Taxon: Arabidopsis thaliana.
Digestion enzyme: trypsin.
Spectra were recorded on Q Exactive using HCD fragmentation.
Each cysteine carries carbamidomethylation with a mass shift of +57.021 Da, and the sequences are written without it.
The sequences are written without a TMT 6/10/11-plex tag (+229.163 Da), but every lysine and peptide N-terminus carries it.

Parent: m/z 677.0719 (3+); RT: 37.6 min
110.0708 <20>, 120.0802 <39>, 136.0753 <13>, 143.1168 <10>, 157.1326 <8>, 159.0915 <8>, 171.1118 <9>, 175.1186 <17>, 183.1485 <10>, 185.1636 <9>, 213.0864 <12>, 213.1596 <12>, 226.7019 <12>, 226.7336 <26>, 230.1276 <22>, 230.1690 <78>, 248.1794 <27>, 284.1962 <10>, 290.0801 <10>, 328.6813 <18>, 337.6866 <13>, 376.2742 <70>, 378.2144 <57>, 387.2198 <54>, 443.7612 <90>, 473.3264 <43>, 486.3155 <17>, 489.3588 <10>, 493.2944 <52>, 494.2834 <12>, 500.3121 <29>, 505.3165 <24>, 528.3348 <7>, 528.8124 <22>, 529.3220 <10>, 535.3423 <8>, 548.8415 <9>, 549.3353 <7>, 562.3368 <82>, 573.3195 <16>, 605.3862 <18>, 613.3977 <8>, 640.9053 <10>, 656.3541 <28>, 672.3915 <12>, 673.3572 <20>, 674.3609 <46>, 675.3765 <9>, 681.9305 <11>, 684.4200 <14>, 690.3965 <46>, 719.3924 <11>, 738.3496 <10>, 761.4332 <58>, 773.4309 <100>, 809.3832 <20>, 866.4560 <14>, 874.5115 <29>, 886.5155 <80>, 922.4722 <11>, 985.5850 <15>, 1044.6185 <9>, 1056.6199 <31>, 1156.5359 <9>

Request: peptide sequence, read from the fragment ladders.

The 3+ precursor ion, m/z 677.0719, has neutral mass 2028.194 Da.

Take water plus a proton (19.018) as the start and read the y series from the C-terminus:
y1 376.2742: +357.2564 = K(+229.16)
y2 505.3165: +129.0423 = E
y3 562.3368: +57.0203 = G
y4 690.3965: +128.0597 = Q
y5 761.4332: +71.0367 = A
y6 874.5115: +113.0783 = L/I
y8 1044.6185: +170.1070 = a gap that could be A + V, or G + L/I
Whole peptide (MH+) minus the last y ion: 984.58 = residues not identified by this step

Reading the b ions from the N-terminus, with a proton (1.007) as the start:
b 573.3195: +572.3122 = residues not identified by this step
b 674.3609: +101.0414 = T
b 773.4309: +99.0700 = V
b 886.5155: +113.0846 = L/I
b 985.5850: +99.0695 = V
b 1056.6199: +71.0349 = A

Joining the ladders at b 1056.6199 and y 874.5115: 99.08 = V

Together the steps give <gap 572.3122>TVLVAVLAQGEK, with each open stretch written as its mass. Any L could be I.

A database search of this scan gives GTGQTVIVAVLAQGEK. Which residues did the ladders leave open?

(+229.16)-GTGQ accounts for the 572.3122 gap (calc. 572.312).
Peptide mass: 2028.198 Da (calculated).

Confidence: almost certain
Ions assigned: {"internal VA-28": 143.1168, "internal VA": 171.1118, "internal VI-28": 185.1636, "internal VI": 213.1596, "tag ion": 230.1690, "internal IVA": 284.1962, "y1": 376.2742, "y2": 505.3165, "y3": 562.3368, "b4": 573.3195, "b5-18": 656.3541, "y4-18": 672.3915, "b5": 674.3609, "y4": 690.3965, "y5": 761.4332, "b6": 773.4309, "y6": 874.5115, "b7": 886.5155, "b8": 985.5850, "y8": 1044.6185, "b9": 1056.6199}